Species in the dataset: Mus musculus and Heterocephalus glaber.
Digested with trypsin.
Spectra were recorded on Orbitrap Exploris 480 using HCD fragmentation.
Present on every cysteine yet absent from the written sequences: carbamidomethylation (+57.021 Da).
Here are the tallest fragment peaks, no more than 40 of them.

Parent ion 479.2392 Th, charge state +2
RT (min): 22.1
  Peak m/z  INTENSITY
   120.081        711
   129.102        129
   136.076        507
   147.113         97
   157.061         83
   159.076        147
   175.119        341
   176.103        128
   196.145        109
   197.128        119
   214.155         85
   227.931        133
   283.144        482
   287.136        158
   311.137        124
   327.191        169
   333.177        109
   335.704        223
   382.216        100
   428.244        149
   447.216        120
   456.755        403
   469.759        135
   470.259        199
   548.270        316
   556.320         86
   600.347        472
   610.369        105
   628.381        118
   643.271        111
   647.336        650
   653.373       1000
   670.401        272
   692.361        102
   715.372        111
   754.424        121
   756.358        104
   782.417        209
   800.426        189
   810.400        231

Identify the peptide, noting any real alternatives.
FYVTNGEK 0.99

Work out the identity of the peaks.
m/z 120.081: F immonium
m/z 129.102: y1-H2O
m/z 136.076: Y immonium
m/z 147.113: y1
m/z 283.144: a2
m/z 311.137: b2
m/z 333.177: y3
m/z 382.216: a3
m/z 447.216: y4
m/z 548.270: y5
m/z 647.336: y6
m/z 810.400: y7